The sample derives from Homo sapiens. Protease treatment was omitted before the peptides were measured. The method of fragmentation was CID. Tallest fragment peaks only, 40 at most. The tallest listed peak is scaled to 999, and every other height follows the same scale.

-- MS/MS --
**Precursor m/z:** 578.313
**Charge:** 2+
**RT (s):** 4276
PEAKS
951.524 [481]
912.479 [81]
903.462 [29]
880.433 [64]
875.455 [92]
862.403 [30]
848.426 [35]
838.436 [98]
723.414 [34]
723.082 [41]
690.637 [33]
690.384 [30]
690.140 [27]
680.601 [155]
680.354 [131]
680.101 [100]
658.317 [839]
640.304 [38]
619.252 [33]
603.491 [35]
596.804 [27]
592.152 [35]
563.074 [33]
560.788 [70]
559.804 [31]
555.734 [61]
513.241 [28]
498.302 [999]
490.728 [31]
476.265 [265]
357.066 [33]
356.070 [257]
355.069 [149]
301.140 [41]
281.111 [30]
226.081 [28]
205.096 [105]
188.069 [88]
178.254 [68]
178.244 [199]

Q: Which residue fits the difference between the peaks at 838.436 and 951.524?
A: Peak-to-peak difference 113.088; matches leucine or isoleucine (L/I), residue mass 113.084.

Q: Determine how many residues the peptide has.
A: Number of residues: 9.

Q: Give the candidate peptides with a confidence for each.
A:
- RELVPQDLW (99%)

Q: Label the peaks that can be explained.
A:
205.096 y1
476.265 b8^2+
498.302 b4
640.304 y5-H2O
658.317 y5
723.414 b6
838.436 b7
951.524 b8

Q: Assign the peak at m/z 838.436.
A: At m/z 838.436: b7, corresponding to the first 7 residues (RELVPQD), charge 1+.

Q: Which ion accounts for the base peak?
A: The peak at m/z 498.302 comes from b4, that is, the first 4 residues (RELV), charge 1+.

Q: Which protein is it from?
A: Integrator complex subunit 10 (INTS10, Q9NVR2), residues 15 to 23.